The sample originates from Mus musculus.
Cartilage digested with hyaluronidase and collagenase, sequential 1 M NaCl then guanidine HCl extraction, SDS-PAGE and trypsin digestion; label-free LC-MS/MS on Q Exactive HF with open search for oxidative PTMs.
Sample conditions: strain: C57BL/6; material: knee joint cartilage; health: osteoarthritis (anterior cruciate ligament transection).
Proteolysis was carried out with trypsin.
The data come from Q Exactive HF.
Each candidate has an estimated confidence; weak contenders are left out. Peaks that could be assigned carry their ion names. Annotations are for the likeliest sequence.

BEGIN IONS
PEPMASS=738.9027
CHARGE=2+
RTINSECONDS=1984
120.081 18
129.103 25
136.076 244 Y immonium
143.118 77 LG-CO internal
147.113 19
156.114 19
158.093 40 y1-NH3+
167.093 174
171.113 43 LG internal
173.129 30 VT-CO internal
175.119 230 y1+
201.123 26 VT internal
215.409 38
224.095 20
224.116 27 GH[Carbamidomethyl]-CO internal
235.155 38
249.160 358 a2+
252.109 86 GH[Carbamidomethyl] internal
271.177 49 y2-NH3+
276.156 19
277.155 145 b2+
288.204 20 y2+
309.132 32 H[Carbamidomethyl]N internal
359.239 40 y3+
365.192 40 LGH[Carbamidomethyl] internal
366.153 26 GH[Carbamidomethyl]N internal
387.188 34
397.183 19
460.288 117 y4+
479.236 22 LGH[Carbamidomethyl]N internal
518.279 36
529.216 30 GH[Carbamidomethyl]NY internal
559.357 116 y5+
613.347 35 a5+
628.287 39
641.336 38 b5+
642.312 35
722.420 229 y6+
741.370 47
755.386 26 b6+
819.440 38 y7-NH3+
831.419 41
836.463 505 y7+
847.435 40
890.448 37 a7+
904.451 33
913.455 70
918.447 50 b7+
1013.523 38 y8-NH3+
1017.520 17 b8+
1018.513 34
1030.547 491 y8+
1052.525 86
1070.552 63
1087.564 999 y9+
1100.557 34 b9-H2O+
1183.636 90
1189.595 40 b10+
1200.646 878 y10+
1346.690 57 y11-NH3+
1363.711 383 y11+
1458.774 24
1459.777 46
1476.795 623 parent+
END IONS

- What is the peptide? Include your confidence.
  LYLGH[Carbamidomethyl]NYVTAIR, probability 0.90

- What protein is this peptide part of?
  Serotransferrin (Tf, Q921I1), residues 332 to 343.